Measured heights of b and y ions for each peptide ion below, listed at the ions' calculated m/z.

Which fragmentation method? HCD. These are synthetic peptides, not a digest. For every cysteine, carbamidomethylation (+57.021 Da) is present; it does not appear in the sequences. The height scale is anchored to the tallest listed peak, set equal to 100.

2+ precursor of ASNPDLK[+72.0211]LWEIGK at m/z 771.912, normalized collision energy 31
147.1128|34 [y1]
159.0764|35 [b2]
204.1343|100 [y2]
273.1194|14 [b3]
317.2183|63 [y3]
446.2609|39 [y4]
456.2453|4 [b8(2+)]
485.1991|3 [b5]
529.8159|4 [y8(2+)]
632.3402|70 [y5]
635.8557|84 [y10(2+)]
692.8772|3 [y11(2+)]
698.8590|2 [b12(2+)]
736.3932|3 [y12(2+)]
745.4243|61 [y6]
798.3992|4 [b7]
911.4833|6 [b8]
945.5404|36 [y7]
1058.6245|32 [y8]
1097.5626|1 [b9]
1173.6514|14 [y9]
1226.6052|5 [b10]
1270.7042|60 [y10]
1384.7471|1 [y11]
1471.7792|1 [y12]

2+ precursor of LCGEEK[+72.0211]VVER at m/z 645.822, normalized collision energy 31
175.1190|100 [y1]
274.1220|1 [b2]
304.1616|21 [y2]
331.1435|34 [b3]
351.7109|4 [y5(2+)]
395.1760|1 [b6(2+)]
403.2299|28 [y3]
444.7102|1 [b7(2+)]
502.2984|17 [y4]
509.2642|5 [y8(2+)]
589.2286|7 [b5]
702.4145|7 [y5]
789.3447|13 [b6]
831.4570|24 [y6]
1017.5211|87 [y8]

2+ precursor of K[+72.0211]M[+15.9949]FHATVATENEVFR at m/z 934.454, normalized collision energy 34
175.1190|34 [y1]
322.1874|7 [y2]
348.1588|19 [b2]
421.2558|8 [y3]
495.2272|8 [b3]
632.2861|18 [b4]
664.3413|10 [y5]
687.3441|17 [y12(2+)]
703.3232|7 [b5]
793.3839|8 [y6]
894.4316|11 [y7]
903.4393|5 [b7]
965.4687|39 [y8]
1064.5371|28 [y9]
1165.5848|68 [y10]
1236.6219|100 [y11]
1373.6808|23 [y12]
1520.7493|17 [y13]

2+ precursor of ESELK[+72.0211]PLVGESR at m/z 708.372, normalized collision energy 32
175.1190|19 [y1]
217.0819|11 [b2]
262.1510|5 [y2]
346.1245|15 [b3]
379.2138|1 [y7(2+)]
391.1936|1 [y3]
448.2150|10 [y4]
459.2086|5 [b4]
479.2718|4 [y8(2+)]
484.7686|1 [b8(2+)]
535.8138|1 [y9(2+)]
547.2834|5 [y5]
600.3351|1 [y10(2+)]
659.3246|4 [b5]
660.3675|4 [y6]
756.3774|1 [b6]
757.4203|100 [y7]
957.5364|11 [y8]
968.5299|1 [b8]
1070.6205|2 [y9]
1199.6631|1 [y10]

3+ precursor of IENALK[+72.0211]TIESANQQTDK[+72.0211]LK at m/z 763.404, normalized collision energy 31
147.1128|100 [y1]
243.1339|65 [b2]
260.1969|30 [y2]
338.6974|3 [y5(2+)]
357.1768|48 [b3]
371.2107|45 [b6(2+)]
421.7345|6 [b7(2+)]
428.2140|82 [b4]
460.3130|34 [y3]
466.7560|9 [y7(2+)]
542.7979|2 [b9(2+)]
559.2960|1 [y9(2+)]
575.3399|37 [y4]
602.8120|6 [y10(2+)]
667.3333|4 [y11(2+)]
676.3876|74 [y5]
678.8539|7 [b12(2+)]
723.8754|8 [y12(2+)]
741.4141|20 [b6]
804.4462|52 [y6]
842.4618|23 [b7]
932.5048|24 [y7]
1046.5476|76 [y8]
1071.5499|2 [b18(2+)]
1084.5885|10 [b9]
1117.5848|11 [y9]
1204.6168|17 [y10]
1242.6576|1 [b11]
1333.6594|19 [y11]
1356.7006|1 [b12]
1446.7434|1 [y12]
1547.7911|1 [y13]
1747.9072|3 [y14]

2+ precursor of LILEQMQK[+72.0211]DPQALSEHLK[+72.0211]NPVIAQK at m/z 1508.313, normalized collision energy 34
147.1128|14 [y1]
227.1754|73 [b2]
275.1714|21 [y2]
340.2595|34 [b3]
346.2085|68 [y3]
459.2926|43 [y4]
469.3021|27 [b4]
597.3607|28 [b5]
655.4138|100 [y6]
728.4011|26 [b6]
769.4567|36 [y7]
856.4597|19 [b7]
923.0151|14 [y16(2+)]
969.5728|32 [y8]
1056.5758|13 [b8]
1082.6569|17 [y9]
1171.6028|16 [b9]
1219.7157|25 [y10]
1348.7583|10 [y11]
1435.7904|22 [y12]
1548.8744|8 [y13]
1619.9115|11 [y14]
1845.0228|44 [y16]
1960.0498|17 [y17]

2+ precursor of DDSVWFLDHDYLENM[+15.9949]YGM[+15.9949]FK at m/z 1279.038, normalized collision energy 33
147.1128|60 [y1]
231.0612|72 [b2]
294.1812|67 [y2]
318.0932|100 [b3]
417.1616|53 [b4]
441.2166|23 [y3]
498.2381|49 [y4]
603.2409|35 [b5]
661.3014|22 [y5]
750.3093|25 [b6]
922.3798|17 [y7]
1115.4792|16 [b9]
1230.5062|43 [b10]
1506.6536|22 [b12]

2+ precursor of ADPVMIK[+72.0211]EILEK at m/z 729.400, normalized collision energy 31
147.1128|25 [y1]
187.0713|15 [b2]
276.1554|21 [y2]
284.1241|30 [b3]
383.1925|10 [b4]
389.2395|13 [y3]
502.3235|7 [y4]
514.2330|12 [b5]
538.3070|5 [y8(2+)]
587.8412|4 [y9(2+)]
627.3171|9 [b6]
631.3661|18 [y5]
636.3676|30 [y10(2+)]
827.4332|3 [b7]
831.4822|58 [y6]
944.5663|46 [y7]
956.4758|2 [b8]
1069.5598|2 [b9]
1075.6068|100 [y8]
1174.6752|14 [y9]
1271.7279|7 [y10]

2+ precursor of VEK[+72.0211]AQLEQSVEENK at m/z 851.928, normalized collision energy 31
147.1128|14 [y1]
229.1183|35 [b2]
261.1557|23 [y2]
390.1983|18 [y3]
429.2344|100 [b3]
500.2715|26 [b4]
519.2409|62 [y4]
543.2773|1 [b9(2+)]
628.3301|6 [b5]
705.3414|34 [y6]
737.8728|2 [y12(2+)]
741.4141|9 [b6]
802.3941|3 [y13(2+)]
833.4000|45 [y7]
870.4567|7 [b7]
962.4425|48 [y8]
998.5153|1 [b8]
1075.5266|30 [y9]
1085.5474|1 [b9]
1203.5852|33 [y10]
1274.6223|43 [y11]
1474.7384|5 [y12]
1603.7810|1 [y13]

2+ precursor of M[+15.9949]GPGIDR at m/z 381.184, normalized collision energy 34
175.1190|100 [y1]
205.0641|12 [b2]
279.1557|21 [y5(2+)]
290.1459|9 [y2]
403.2299|13 [y3]
460.2514|48 [y4]
557.3042|47 [y5]
614.3256|31 [y6]

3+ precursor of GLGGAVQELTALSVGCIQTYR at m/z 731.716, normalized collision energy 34
171.1128|12 [b2]
175.1190|39 [y1]
228.1343|6 [b3]
285.1557|8 [b4]
338.1823|10 [y2]
356.1928|6 [b5]
439.2299|15 [y3]
567.2885|25 [y4]
680.3726|21 [y5]
712.3624|5 [b8]
825.4465|4 [b9]
840.4033|26 [y6]
897.4247|100 [y7]
926.4942|7 [b10]
996.4931|23 [y8]
997.5313|14 [b11]
1083.5251|37 [y9]
1196.6093|7 [y10]

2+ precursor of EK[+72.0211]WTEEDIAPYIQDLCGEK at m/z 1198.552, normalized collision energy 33
147.1128|28 [y1]
330.1660|100 [b2]
333.1768|16 [y3]
516.2453|53 [b3]
617.2930|43 [b4]

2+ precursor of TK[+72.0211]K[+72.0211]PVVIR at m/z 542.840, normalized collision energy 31
175.1190|20 [y1]
288.2030|3 [y2]
292.2000|1 [y5(2+)]
302.1711|41 [b2]
387.2714|4 [y3]
392.2580|10 [y6(2+)]
399.2420|1 [b6(2+)]
486.3398|4 [y4]
492.3160|5 [y7(2+)]
502.2871|20 [b3]
583.3926|100 [y5]
783.5087|58 [y6]
983.6248|2 [y7]